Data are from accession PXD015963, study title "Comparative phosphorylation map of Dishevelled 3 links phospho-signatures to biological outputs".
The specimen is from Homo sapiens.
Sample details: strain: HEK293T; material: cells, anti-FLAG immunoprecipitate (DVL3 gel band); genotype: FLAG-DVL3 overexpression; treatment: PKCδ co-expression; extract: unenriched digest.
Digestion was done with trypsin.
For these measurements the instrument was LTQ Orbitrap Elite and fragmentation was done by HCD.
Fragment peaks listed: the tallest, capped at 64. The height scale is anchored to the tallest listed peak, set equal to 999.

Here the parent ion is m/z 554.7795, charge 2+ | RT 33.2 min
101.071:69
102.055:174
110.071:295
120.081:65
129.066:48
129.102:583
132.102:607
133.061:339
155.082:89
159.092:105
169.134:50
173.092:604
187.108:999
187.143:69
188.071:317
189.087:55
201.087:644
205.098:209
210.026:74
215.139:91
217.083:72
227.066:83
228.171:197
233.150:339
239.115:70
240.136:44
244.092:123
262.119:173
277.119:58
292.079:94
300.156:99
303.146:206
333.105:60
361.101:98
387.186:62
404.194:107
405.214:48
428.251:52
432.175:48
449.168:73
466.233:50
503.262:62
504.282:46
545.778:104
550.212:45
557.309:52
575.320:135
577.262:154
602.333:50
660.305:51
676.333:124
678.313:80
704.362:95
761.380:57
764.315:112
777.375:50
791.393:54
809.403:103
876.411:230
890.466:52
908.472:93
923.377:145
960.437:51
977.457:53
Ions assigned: b2 = 201.09, y1 = 132.10, a2 = 173.09, y2 = 233.15, b8 = 876.41, Imm-E = 102.06, b5 = 575.32, precursor-H2O^2 = 545.78, y7 = 809.40, b3 = 300.16, b6 = 704.36, y8 = 908.47, y2-H2O = 215.14, int. FEGD = 449.17, Imm-F = 120.08, y4-H2O = 387.19, b7 = 761.38, y7-H2O = 791.39, b9 = 977.46, b4 = 428.25, y8-H2O = 890.47, b5-H2O = 557.31, b9-NH3 = 960.44, int. KFE = 405.21, int. EVKF = 504.28
Proposed sequence: AEVKFEGDTL
ID confidence: near certain
Calculated monoisotopic mass: 1107.5448 Da
Error: -0.3 ppm
Protein: Green fluorescent protein (GFP, P42212)
Measured neutral mass: 1107.544 Da
Specificity: one end was not made by the enzyme
Residues the ladder does not order: A1-E2